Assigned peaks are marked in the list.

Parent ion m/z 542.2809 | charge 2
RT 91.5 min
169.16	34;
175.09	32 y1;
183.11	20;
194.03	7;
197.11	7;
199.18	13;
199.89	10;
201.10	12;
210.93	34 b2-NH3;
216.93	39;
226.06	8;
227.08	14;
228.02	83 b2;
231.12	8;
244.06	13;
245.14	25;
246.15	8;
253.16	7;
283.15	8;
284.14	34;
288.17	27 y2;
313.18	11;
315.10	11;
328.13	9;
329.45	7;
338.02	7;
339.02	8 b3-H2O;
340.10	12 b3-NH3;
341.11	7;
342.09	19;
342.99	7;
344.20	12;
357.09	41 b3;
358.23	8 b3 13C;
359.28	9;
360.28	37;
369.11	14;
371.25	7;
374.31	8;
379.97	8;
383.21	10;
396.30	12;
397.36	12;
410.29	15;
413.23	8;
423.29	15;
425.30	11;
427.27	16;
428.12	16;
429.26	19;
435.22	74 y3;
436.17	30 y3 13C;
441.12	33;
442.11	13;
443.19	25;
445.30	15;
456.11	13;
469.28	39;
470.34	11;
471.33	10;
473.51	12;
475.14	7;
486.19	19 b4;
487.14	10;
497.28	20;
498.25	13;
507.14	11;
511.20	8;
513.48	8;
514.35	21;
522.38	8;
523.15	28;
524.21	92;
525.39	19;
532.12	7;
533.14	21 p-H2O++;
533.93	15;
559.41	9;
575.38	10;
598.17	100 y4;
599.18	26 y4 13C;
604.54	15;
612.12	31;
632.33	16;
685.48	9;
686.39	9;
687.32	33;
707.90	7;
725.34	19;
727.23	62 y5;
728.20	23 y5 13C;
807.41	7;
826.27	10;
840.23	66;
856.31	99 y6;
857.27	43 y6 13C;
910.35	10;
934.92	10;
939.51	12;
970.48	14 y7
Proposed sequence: LNEEYFLR
Chance of being right: 0.99
Also possible: none in contention
PTMs: none
Precursor error: +7.0 ppm
Bond coverage: 7 of 7
Measured neutral mass: 1082.547 Da
Residues the ladder does not order: none

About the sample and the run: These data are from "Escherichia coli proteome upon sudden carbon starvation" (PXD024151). The material is from Escherichia coli. The sample: material: cells. Protease: trypsin. Instrument: LTQ Orbitrap Elite; fragmentation: CID. Fragment masses are of low resolution, good to about 0.5 m/z.